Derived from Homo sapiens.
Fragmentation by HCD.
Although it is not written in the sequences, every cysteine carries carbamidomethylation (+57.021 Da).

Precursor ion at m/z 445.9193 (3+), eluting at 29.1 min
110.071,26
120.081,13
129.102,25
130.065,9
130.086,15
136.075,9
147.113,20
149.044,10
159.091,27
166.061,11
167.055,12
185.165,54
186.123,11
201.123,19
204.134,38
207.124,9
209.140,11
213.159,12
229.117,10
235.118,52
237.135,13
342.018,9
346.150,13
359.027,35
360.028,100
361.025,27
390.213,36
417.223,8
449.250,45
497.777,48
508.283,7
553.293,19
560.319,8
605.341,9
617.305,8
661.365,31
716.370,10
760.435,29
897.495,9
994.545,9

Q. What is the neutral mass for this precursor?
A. 1334.736 Da [(m/z − 1.00728) × 3].

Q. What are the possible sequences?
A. {"IVEPHVTAVWGK": "99%"}

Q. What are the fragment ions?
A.
110.071  Imm-H
129.102  y1-H2O+
130.086  y1-NH3+
147.113  y1+
159.091  Imm-W
185.165  a2+
186.123  y2-H2O+
201.123  internal VT
204.134  y2+
207.124  internal PH-CO
209.140  internal HV-CO
213.159  b2+
229.117  internal VE
235.118  internal PH
237.135  internal HV
390.213  y3+
449.250  y8++
497.777  y9++
553.293  y10-H2O++
560.319  y5+
605.341  internal PHVTAV
661.365  y6+
760.435  y7+
897.495  y8+
994.545  y9+

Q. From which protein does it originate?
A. Nectin-3 (NECTIN3, Q9NQS3), residues 61 to 72.

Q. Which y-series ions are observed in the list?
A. y1, y2, y3, y5, y6, y7, y8 and y9.

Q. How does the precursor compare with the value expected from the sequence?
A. A theoretical m/z of 445.9188 puts the error at +1.0 ppm.

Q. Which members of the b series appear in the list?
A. b2.